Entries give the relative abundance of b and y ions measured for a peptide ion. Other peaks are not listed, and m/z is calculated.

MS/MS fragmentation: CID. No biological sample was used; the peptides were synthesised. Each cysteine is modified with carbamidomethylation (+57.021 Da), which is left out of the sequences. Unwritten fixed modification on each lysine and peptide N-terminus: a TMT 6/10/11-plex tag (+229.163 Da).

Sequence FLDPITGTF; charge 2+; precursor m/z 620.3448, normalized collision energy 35
267.13|30 y2
324.16|40 y3
377.24|20 b1
425.20|170 y4
490.32|70 b2
538.29|960 y5
605.35|1000 b3
635.34|30 y6
750.37|20 y7
815.49|400 b5
916.53|150 b6
973.56|70 b7
1074.60|30 b8

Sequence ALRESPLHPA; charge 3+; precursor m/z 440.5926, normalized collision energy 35
187.11|240 y2
285.70|10 b3++
350.22|10 b4++
393.74|10 b5++
498.81|110 b7++
567.34|1000 b8++
996.60|30 b7

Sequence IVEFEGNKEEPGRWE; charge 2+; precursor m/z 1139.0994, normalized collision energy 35
334.14|11 y2
343.25|54 b1
442.32|87 b2
547.26|22 y4
571.37|250 b3
630.33|33 y8++
644.32|522 y5
687.35|65 y9++
688.40|65 b8++
715.86|98 y10++
718.43|130 b4
752.92|43 b9++
773.36|152 y6
780.39|43 y11++
817.45|109 b10++
847.48|315 b5
853.92|109 y12++
865.97|11 b11++
894.48|152 b12++
902.40|152 y7
904.50|109 b6
918.44|76 y13++
967.98|174 y14++
972.53|348 b13++
1018.54|87 b7
1065.57|1000 b14++
1259.66|98 y8
1373.70|33 y9
1375.80|98 b8
1430.72|293 y10
1504.84|207 b9
1559.77|65 y11
1633.88|370 b10
1706.83|109 y12
1787.96|33 b12
1835.88|43 y13
1934.94|98 y14

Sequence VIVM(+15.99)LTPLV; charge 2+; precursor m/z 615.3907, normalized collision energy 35
231.17|10 y2
328.22|540 y3
329.24|90 b1
429.27|50 y4
442.32|30 b2
541.39|30 b3
542.35|40 y5
688.43|20 b4
689.39|10 y6
801.51|60 b5
901.54|50 y8
902.56|1000 b6

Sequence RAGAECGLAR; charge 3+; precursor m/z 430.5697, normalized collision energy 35
175.12|411 y1
180.12|11 y3++
193.64|44 b1++
229.16|156 b2++
246.16|111 y2
257.67|78 b3++
288.65|78 y5++
293.19|67 b4++
353.17|133 y6++
357.71|300 b5++
359.24|122 y3
386.27|78 b1
388.69|111 y7++
416.26|778 y4
417.20|289 y8++
437.72|67 b6++
452.72|133 y9++
457.31|122 b2
466.23|367 b7++
514.33|100 b3
522.78|1000 b8++
558.30|855 b9++
576.29|467 y5
705.33|78 y6
714.41|33 b5
776.37|11 y7
833.39|22 y8
904.43|22 y9
931.46|33 b7

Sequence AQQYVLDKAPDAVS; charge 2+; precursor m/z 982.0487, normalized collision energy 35
301.21|10 b1
429.27|50 b2
488.24|10 y5
557.32|50 b3
702.92|240 b8++
703.89|40 y11++
720.39|80 b4
738.43|180 b9++
786.96|10 b10++
819.46|90 b5
844.47|1000 b11++
879.99|350 b12++
916.53|300 y7
929.53|470 b13++
932.54|70 b6
1031.56|50 y8
1047.57|310 b7
1144.64|50 y9
1243.71|30 y10
1404.83|20 b8
1406.77|30 y11
1475.86|40 b9
1534.83|10 y12

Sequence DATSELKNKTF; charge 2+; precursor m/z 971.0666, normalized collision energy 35
345.20|70 b1
416.23|40 b2
517.28|40 b3
548.35|20 y5++
604.31|70 b4
624.39|50 y3
659.37|20 b8++
669.41|20 y7++
712.93|50 y8++
733.36|110 b5
738.43|120 y4
763.45|40 y9++
798.97|1000 y10++
838.00|340 b9++
846.44|90 b6
888.53|270 b10++
1095.69|120 y5
1203.70|90 b7
1208.78|130 y6
1317.74|50 b8
1337.82|40 y7
1424.85|70 y8
1525.90|40 y9
1596.94|80 y10

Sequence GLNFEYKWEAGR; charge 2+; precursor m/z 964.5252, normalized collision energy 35
287.19|77 b1
303.18|256 y3
400.28|154 b2
432.22|77 y4
514.32|333 b3
569.81|103 y7++
618.30|282 y5
634.34|51 y8++
655.88|103 b7++
661.39|154 b4
707.87|103 y9++
748.92|103 b8++
764.89|205 y10++
790.43|872 b5
813.44|359 b9++
821.43|128 y11++
848.96|333 b10++
877.47|564 b11++
953.49|128 b6
975.56|231 y6
1138.62|1000 y7
1267.66|359 y8
1310.75|359 b7
1414.73|333 y9
1496.83|179 b8
1528.77|385 y10
1625.87|744 b9
1641.86|103 y11
1696.91|103 b10
1753.93|436 b11

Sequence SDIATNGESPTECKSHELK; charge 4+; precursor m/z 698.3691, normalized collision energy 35
376.28|71 y1
378.23|18 y4++
432.23|89 b2
453.93|54 y7+++
489.36|125 y2
530.63|18 y9+++
545.31|125 b3
562.98|464 y10+++
591.99|464 y11+++
600.38|54 y6++
616.35|268 b4
618.40|143 y3
635.00|36 y12+++
654.01|143 y13+++
680.39|214 y7++
717.40|89 b5
725.02|54 b16+++
725.71|71 y15+++
744.92|71 y8++
749.39|36 y16+++
755.46|36 y4
768.04|179 b17+++
787.08|54 y17+++
795.44|125 y9++
805.73|36 b18+++
831.44|71 b6
842.49|54 y5
843.97|1000 y10++
887.48|447 y11++
888.46|196 b7
952.00|71 y12++
974.99|36 b14++
980.51|125 y13++
1017.51|125 b8
1018.50|107 b15++
1037.54|54 y14++
1087.03|54 b16++
1088.06|18 y15++
1104.54|89 b9

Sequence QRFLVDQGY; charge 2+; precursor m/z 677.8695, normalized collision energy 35
387.74|10 b4++
437.28|30 b5++
494.79|1000 b6++
514.33|10 b2
558.82|60 b7++
587.33|140 b8++
661.40|20 b3
774.48|10 b4
873.55|20 b5
988.58|40 b6

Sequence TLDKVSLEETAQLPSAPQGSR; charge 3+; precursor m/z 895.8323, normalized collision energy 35
331.22|20 b1
400.21|20 y8++
444.30|10 b2
458.80|30 b4++
508.33|40 b5++
544.28|150 y5
551.85|70 b6++
559.33|190 b3
608.39|80 b7++
615.32|30 y6
672.91|230 b8++
702.35|30 y7
737.43|240 b9++
787.96|260 b10++
792.40|10 y15++
799.41|1000 y8
823.47|330 b11++
885.46|10 y17++
887.50|230 b12++
912.49|130 y9
916.59|10 b4
944.05|670 b13++
992.57|20 b14++
1015.66|20 b5
1036.09|30 b15++
1040.55|120 y10
1064.08|100 y18++
1071.61|60 b16++
1111.59|80 y11
1121.60|20 y19++
1178.14|30 y20++
1212.63|70 y12
1215.77|30 b7
1256.19|40 b20++
1341.68|40 y13
1470.72|20 y14
1473.86|20 b9
1645.94|10 b11

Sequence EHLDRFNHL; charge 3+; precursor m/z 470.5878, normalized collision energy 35
248.64|30 b2++
269.16|30 y2
305.18|20 b3++
343.69|100 y5++
359.21|70 b1
362.70|20 b4++
383.20|10 y3
401.20|20 y6++
440.75|40 b5++
457.75|30 y7++
496.27|90 b2
514.28|20 b6++
526.28|60 y8++
571.30|410 b7++
609.36|20 b3
639.83|1000 b8++
724.38|100 b4
801.40|20 y6